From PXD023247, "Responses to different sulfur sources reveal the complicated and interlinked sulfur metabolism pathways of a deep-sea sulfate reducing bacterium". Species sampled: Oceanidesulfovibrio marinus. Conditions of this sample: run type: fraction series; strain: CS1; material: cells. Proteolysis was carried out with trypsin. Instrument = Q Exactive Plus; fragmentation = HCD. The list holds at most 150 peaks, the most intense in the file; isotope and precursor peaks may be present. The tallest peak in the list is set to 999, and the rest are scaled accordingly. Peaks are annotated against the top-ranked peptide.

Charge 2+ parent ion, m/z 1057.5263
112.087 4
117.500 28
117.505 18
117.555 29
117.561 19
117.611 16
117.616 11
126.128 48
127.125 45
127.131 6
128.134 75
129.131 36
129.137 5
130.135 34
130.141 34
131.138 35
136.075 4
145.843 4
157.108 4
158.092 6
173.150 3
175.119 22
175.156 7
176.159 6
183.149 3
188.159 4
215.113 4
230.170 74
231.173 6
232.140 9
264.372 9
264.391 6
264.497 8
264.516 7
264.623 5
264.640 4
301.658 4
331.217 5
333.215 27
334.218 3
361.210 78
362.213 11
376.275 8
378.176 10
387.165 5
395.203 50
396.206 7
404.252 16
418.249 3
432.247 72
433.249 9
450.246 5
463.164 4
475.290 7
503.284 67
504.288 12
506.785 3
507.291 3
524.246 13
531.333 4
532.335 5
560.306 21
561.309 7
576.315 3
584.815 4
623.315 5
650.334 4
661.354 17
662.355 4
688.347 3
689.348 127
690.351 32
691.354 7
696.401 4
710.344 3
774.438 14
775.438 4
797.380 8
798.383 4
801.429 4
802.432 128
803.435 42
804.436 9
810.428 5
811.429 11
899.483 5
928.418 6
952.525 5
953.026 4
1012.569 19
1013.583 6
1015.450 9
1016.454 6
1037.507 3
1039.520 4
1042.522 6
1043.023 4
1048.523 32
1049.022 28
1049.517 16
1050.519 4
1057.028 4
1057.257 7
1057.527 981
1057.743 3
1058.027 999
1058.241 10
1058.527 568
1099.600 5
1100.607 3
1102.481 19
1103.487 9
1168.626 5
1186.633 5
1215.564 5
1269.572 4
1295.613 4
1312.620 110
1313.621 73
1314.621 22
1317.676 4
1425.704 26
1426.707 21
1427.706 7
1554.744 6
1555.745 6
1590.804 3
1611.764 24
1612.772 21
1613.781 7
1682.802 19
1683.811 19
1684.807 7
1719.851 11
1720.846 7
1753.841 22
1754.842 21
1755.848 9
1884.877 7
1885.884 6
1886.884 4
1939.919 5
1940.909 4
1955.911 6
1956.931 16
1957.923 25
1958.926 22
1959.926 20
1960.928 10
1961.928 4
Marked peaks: 175.119 -> y1 +R, 232.140 -> y2 +G, 395.203 -> y3 +Y, 524.246 -> y4 +E, 623.315 -> y5 +V, 710.344 -> y6 +S, 797.380 -> y7 +S, 928.418 -> y8 +M, 1015.450 -> y9 +S, 1102.481 -> y10 +S, 1215.564 -> y11 +I, 1312.620 -> y12 +P, 1425.704 -> y13 +L, 1554.744 -> y14 +E, 1611.764 -> y15 +G, 1682.802 -> y16 +A, 1753.841 -> y17 +A, 361.210 -> b1 +[TMT6plex]-M, 432.247 -> b2 +A, 503.284 -> b3 +A, 560.306 -> b4 +G, 689.348 -> b5 +E, 802.432 -> b6 +L, 899.483 -> b7 +P, 1012.569 -> b8 +I, 1099.600 -> b9 +S, 1186.633 -> b10 +S, 1317.676 -> b11 +M, 1590.804 -> b14 +SSV, 1719.851 -> b15 +E, 1939.919 -> b17 +YG, 157.108 -> y1-H2O, 158.092 -> y1-NH3, 215.113 -> y2-NH3, 378.176 -> y3-NH3, 1168.626 -> b10-H2O, 333.215 -> a1, 404.252 -> a2, 475.290 -> a3, 661.354 -> a5, 774.438 -> a6, 1048.523 -> p-H2O^2+, 1057.527 -> p^2+, 112.087 -> immonium R-NH3, 136.075 -> immonium Y, 230.170 -> whole tag, 126.128 -> tag reporter, 127.125 -> tag reporter, 127.131 -> tag reporter, 128.134 -> tag reporter, 129.131 -> tag reporter, 129.137 -> tag reporter, 130.135 -> tag reporter, 130.141 -> tag reporter, 131.138 -> tag reporter, 231.173 -> whole tag isotope, 334.218 -> a1 isotope, 362.213 -> b1 isotope, 396.206 -> y3 isotope, 433.249 -> b2 isotope, 504.288 -> b3 isotope, 561.309 -> b4 isotope, 662.355 -> a5 isotope, 690.351 -> b5 isotope, 691.354 -> b5 2nd isotope, 775.438 -> a6 isotope, 798.383 -> y7 isotope, 803.435 -> b6 isotope, 804.436 -> b6 2nd isotope, 1016.454 -> y9 isotope, 1049.022 -> p-H2O^2+ isotope, 1049.517 -> p-H2O^2+ 2nd isotope, 1058.027 -> p^2+ isotope, 1058.527 -> p^2+ 2nd isotope, 1100.607 -> b9 isotope, 1103.487 -> y10 isotope, 1313.621 -> y12 isotope, 1314.621 -> y12 2nd isotope, 1426.707 -> y13 isotope, 1427.706 -> y13 2nd isotope, 1555.745 -> y14 isotope, 1612.772 -> y15 isotope, 1613.781 -> y15 2nd isotope, 1683.811 -> y16 isotope, 1684.807 -> y16 2nd isotope, 1720.846 -> b15 isotope, 1754.842 -> y17 isotope, 1755.848 -> y17 2nd isotope, 1940.909 -> b17 isotope
First choice: [TMT6plex]-MAAGELPISSMSSVEYGR
Confidence in the match: 99%
Explained intensity: 91% | Cleavages seen: 17 of 17 | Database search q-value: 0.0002 | Protein match: Chorismate dehydratase (mqnA, A0ABX6NH79) | Location: 57-74 | Neutral mass: 2113.038 Da | Stretches of unproven order: none